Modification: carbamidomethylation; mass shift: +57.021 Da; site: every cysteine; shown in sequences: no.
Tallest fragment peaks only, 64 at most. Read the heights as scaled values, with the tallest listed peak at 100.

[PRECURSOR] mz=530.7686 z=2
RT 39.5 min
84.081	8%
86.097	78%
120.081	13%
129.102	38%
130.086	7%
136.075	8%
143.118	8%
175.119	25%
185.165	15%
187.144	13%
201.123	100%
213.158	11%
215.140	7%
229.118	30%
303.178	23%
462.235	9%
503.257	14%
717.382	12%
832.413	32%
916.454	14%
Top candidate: DLDTLAEQR (prob. 99%)
PTMs: none | Precursor error: +2.8 ppm | Matched intensity: 72% | Cleavages seen: 5 of 8 | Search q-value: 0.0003 | Residues the ladder does not order: D1-L2, T4-L5, A6-E7
Peak labels: 175.119 y1, 303.178 y2, 503.257 y4, 717.382 y6, 832.413 y7, 229.118 b2, 201.123 a2, 187.144 int TL-CO, 215.140 int TL, 86.097 immonium L/I

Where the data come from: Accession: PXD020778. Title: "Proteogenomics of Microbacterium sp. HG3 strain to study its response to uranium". The sample derives from Microbacterium sp. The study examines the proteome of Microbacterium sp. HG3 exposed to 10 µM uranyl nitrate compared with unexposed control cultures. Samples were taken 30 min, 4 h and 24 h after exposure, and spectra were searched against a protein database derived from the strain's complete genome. Experimental condition: strain: HG3. Digestion of the proteins employed trypsin. Measured on Q Exactive HF.